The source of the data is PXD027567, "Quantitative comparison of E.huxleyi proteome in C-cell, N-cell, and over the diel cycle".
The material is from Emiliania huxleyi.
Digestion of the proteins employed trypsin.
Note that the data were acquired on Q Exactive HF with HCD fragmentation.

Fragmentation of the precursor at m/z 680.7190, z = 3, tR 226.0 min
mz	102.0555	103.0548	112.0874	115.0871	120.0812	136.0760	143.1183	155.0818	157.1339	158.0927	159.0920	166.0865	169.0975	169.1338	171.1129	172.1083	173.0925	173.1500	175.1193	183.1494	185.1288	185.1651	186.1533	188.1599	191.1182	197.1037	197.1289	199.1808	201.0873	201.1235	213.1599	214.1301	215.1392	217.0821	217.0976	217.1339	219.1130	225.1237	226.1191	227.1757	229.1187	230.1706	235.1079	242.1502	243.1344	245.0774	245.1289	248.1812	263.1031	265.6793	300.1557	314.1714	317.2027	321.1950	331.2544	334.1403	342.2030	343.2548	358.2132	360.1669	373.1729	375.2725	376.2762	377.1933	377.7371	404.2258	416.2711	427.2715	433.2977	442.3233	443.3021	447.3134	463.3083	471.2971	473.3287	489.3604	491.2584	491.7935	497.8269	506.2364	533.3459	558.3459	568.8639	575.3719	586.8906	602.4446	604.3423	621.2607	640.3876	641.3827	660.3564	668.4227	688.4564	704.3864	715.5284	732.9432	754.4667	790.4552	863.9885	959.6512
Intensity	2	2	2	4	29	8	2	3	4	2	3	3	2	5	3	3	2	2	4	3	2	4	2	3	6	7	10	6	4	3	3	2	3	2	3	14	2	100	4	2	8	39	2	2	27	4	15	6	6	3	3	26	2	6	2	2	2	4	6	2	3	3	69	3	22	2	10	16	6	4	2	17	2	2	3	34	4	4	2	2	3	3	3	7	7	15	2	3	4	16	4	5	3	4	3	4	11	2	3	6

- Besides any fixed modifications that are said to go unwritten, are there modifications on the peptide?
  Yes, it is modified: acetylation on the N-terminus and a TMT 6/10/11-plex tag on K15.

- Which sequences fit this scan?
  [Acetyl]-SLAFDEYGRPFIIIK[TMT6plex]
Estimated confidence: firm, 99%

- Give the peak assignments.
  376.2762 -> y1 | 489.3604 -> y2 | 602.4446 -> y3 | 715.5284 -> y4 | 959.6512 -> y6 | 586.8906 -> y8^2 | 668.4227 -> y9^2 | 732.9432 -> y10^2 | 790.4552 -> y11^2 | 863.9885 -> y12^2 | 243.1344 -> b2 | 314.1714 -> b3 | 225.1237 -> b2-H2O | 102.0555 -> a1 | 215.1392 -> a2 | 157.1339 -> LA-CO internal | 185.1288 -> LA internal | 191.1182 -> AF-CO internal | 199.1808 -> II-CO internal | 214.1301 -> GR internal | 217.0821 -> DE-CO internal | 217.1339 -> PF-CO internal | 219.1130 -> AF internal | 227.1757 -> II internal | 235.1079 -> FD-CO internal | 245.0774 -> DE internal | 245.1289 -> PF internal | 263.1031 -> FD internal | 334.1403 -> AFD internal | 358.2132 -> PFI internal | 377.1933 -> YGR internal | 471.2971 -> PFII internal | 506.2364 -> EYGR internal | 112.0874 -> Imm-R-NH3 | 120.0812 -> Imm-F | 136.0760 -> Imm-Y | 230.1706 -> cleaved tag

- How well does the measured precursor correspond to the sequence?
  We calculate m/z 680.7171, so the error is +2.8 ppm.

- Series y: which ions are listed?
  y1, y2, y3, y4, y6, y8, y9, y10, y11 and y12.